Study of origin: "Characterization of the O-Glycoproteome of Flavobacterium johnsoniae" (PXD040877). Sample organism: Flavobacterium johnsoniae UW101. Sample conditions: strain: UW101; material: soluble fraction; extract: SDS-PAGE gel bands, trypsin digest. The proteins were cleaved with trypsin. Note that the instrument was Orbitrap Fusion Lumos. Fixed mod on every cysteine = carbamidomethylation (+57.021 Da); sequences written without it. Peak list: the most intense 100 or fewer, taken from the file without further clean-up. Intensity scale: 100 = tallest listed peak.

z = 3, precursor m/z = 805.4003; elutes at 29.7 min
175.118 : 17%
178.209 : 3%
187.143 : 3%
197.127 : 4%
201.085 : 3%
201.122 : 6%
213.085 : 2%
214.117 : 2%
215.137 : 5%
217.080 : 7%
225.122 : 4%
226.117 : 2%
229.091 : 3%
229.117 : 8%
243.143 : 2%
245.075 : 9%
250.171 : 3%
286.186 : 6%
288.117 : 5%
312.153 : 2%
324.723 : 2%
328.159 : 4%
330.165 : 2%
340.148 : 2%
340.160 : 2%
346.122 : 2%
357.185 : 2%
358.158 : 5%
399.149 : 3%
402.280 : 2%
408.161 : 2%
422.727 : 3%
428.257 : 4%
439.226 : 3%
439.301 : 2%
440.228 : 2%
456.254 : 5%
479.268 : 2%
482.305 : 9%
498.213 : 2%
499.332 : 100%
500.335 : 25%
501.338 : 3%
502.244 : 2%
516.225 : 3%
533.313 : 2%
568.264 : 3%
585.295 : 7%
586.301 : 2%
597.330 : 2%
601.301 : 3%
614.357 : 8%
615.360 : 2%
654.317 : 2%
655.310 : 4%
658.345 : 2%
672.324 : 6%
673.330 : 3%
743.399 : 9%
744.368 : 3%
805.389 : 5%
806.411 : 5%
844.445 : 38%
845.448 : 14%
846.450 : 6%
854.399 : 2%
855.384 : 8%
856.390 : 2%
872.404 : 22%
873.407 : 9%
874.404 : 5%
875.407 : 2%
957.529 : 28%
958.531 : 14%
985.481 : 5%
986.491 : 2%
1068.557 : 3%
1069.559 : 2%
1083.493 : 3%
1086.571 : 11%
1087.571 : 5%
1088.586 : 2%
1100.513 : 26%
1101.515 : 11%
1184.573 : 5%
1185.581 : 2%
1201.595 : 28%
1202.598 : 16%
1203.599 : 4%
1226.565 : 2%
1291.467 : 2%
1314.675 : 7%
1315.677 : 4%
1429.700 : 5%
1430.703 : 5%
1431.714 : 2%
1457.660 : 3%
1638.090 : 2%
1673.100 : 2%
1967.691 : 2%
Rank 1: KNNVESAEIDLN[Deamidated]EITEDPVKR [99%]
Formula: C101H168N28O40
Calculated mass: 2413.1973 Da
Precursor error: -7.5 ppm
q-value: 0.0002
Source protein: Candidate alpha,alpha-trehalase Glycoside hydrolase family 37 (Fjoh_1262, A5FKH1)
Organism: Flavobacterium johnsoniae
Ion assignments: y4 at 499.332, y7 at 844.445, y10 at 1201.595, y8 at 957.529, b10 at 1100.513, y4 iso1 at 500.335, b8 at 872.404, y1 at 175.118, y10 iso1 at 1202.598, y7 iso1 at 845.448, y8 iso1 at 958.531, y9 at 1086.571, b10 iso1 at 1101.515, y6 at 743.399, y4-NH3 at 482.305, int N[Deamidated]E at 245.075, b8 iso1 at 873.407, int VE at 229.117, y5 at 614.357, b8-NH3 at 855.384, int ES at 217.080, b5 at 585.295, y11 at 1314.675, int VE-CO at 201.122, b6 at 672.324, y7 iso2 at 846.450, y2-NH3 at 286.186, b4 at 456.254, int IT at 215.137, b9 at 985.481, int EID at 358.158, int ESA at 288.117, y9 iso1 at 1087.571, y12 at 1429.700, b8 iso2 at 874.404, y12 iso1 at 1430.703, y10-NH3 at 1184.573, int NNV at 328.159, y10 iso2 at 1203.599, y11 iso1 at 1315.677, int PV at 197.127, a4 at 428.257, int NN at 229.091, y9-H2O at 1068.557, b4-NH3 at 439.226, b13 at 1457.660, y4 iso2 at 501.338, int AE at 201.085, y10^2+ at 601.301, y7^2+ at 422.727, y4^2+ at 250.171, int IT-CO at 187.143, b6 iso1 at 673.330, b10-NH3 at 1083.493, b5-NH3 at 568.264, y5 iso1 at 615.360, b6-H2O at 654.317, b9 iso1 at 986.491, b8-H2O at 854.399, int DPV at 312.153, y5-NH3 at 597.330, y9-H2O iso1 at 1069.559, b8-NH3 iso1 at 856.390, y12 iso2 at 1431.714, b2 at 243.143, y3 at 402.280, y8^2+ at 479.268, b2-NH3 at 226.117, y10-NH3 iso1 at 1185.581, int TED at 346.122, int DP at 213.085, b4-NH3 iso1 at 440.228, b8 iso3 at 875.407, int NV at 214.117, b5 iso1 at 586.301, b3-NH3 at 340.160, int EID-H2O at 340.148, b3 at 357.185